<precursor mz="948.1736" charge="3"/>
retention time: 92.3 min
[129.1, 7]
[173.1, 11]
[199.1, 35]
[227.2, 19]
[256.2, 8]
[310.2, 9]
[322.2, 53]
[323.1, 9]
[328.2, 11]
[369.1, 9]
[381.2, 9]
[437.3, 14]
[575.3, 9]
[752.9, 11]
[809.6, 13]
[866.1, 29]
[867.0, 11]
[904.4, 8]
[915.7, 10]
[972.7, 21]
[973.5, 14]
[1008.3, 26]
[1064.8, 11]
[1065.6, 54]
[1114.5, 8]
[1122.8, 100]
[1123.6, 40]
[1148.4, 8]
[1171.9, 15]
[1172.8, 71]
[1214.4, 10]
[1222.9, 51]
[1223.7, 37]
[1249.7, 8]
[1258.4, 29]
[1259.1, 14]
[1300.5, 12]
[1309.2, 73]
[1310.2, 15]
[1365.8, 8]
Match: ILTATVDNANVLLQIDNARLAADDFR (firm, 99%)
Chemical formula: C123H204N36O41
Theoretical neutral mass: 2841.4985 Da
Precursor error: +0.2 ppm
Cleavages seen: 15 of 25
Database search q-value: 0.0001
From protein: Keratin, type I cytoskeletal 14 (KRT14, P02533)
Residues: 176-201
Protein's organism: Homo sapiens
Neutral mass: 2841.499 Da
Interpreted peaks: {"199.1": "a2", "227.2": "b2", "310.2": "b3-H2O", "322.2": "y2", "328.2": "b3", "381.2": "b4-H2O", "437.3": "y3", "752.9": "y13^2", "809.6": "y14^2", "866.1": "y15^2", "915.7": "y16^2", "972.7": "y17^2", "1008.3": "y18^2", "1064.8": "y19^2", "1114.5": "y20-NH3^2", "1122.8": "y20^2", "1148.4": "y10", "1171.9": "y21^2", "1222.9": "y22^2", "1258.4": "y23^2"}

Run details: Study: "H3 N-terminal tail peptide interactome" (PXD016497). The sample was taken from Xenopus laevis. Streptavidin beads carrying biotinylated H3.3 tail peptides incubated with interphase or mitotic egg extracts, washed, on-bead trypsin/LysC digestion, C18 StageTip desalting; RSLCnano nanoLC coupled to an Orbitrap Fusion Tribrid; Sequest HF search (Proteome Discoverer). Recorded for this sample: material: egg extract; extract: biotinylated H3.3 N-terminal tail peptide pull-down, streptavidin beads. Proteins were proteolysed with trypsin. Dissociation method: HCD. Fragments were measured at unit resolution, so match them within 0.5 m/z.